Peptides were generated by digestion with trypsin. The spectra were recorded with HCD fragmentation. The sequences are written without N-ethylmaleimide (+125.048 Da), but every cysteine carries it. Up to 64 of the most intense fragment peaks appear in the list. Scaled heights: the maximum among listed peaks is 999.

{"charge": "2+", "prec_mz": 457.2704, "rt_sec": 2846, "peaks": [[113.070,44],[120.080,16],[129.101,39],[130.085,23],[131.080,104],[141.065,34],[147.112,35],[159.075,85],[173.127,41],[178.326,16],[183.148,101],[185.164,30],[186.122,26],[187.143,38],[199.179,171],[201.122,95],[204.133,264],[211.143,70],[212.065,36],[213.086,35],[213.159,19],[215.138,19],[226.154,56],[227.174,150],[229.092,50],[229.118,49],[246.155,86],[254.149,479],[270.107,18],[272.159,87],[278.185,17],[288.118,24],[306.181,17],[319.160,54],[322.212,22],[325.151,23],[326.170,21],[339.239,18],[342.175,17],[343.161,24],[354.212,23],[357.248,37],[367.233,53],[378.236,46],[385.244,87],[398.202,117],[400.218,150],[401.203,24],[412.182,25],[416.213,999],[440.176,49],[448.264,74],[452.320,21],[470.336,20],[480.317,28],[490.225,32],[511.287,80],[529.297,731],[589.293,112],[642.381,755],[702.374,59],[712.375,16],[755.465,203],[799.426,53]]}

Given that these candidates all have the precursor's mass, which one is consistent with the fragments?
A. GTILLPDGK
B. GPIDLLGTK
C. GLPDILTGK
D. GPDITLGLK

Pick A, GTILLPDGK. Ion matches (b and y): 11 for A, 1 for B, 2 for C and 2 for D.

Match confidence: firm
Matched peaks:
416.213,y_4
642.381,y_6
529.297,y_5
254.149,b_3-H2O
204.133,y_2
755.465,y_7
199.179,int(IL-CO)
227.174,int(IL)
398.202,y_4-H2O
131.080,a_2
183.148,int(LP-CO)
385.244,b_4
272.159,b_3
159.075,b_2
511.287,y_5-H2O
448.264,parent-H2O^2+
211.143,int(LP)
319.160,y_3
367.233,b_4-H2O
378.236,y_7^2+
129.101,y_1-H2O
187.143,int(TI-CO)
357.248,a_4
213.086,int(PD)
147.112,y_1
141.065,b_2-H2O
480.317,b_5-H2O
186.122,y_2-H2O
130.085,y_1-NH3
326.170,int(LPD)
215.138,int(TI)
270.107,int(PDG)